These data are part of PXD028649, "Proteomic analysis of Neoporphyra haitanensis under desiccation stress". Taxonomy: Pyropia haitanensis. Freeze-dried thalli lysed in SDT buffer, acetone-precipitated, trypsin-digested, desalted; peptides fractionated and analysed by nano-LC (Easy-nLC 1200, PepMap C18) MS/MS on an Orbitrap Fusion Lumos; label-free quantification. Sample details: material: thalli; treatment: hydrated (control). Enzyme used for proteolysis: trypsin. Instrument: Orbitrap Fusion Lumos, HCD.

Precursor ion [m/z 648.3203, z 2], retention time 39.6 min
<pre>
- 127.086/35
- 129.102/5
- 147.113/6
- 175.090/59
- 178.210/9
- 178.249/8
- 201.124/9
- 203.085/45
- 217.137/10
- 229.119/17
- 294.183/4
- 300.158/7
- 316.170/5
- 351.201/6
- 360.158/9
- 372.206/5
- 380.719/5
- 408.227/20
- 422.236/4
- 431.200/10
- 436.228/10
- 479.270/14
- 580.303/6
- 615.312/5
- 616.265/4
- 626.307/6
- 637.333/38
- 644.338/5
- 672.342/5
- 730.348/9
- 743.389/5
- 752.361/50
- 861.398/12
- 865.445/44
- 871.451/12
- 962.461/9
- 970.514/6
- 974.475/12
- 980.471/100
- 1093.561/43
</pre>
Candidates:
- AMIDLDGTAGGFK - 99%
Matched intensity: 74%; From protein: Uncharacterized protein (I4F81_000164, A0ACC3BJ79); Position in protein: 101-113; Residues the ladder does not order: A1-M2
Annotated peaks:
- y1, 147.113
- y2, 294.183
- y3, 351.201
- y4, 408.227
- y5, 479.270
- y6, 580.303
- y7, 637.333
- y8, 752.361
- y9, 865.445
- y10, 980.471
- y11, 1093.561
- b2, 203.085
- b3, 316.170
- b4, 431.200
- y1-H2O, 129.102
- y10-H2O, 962.461
- a2, 175.090
- int ID-CO, 201.124
- int ID, 229.119
- int MID, 360.158
Apparently also in the isolation window: VM(ox)RPATAQVLMDYYAAK (3+), giving y5 615.312, y6 730.348, b7 743.389, b8 871.451, b9 970.514, y8 974.475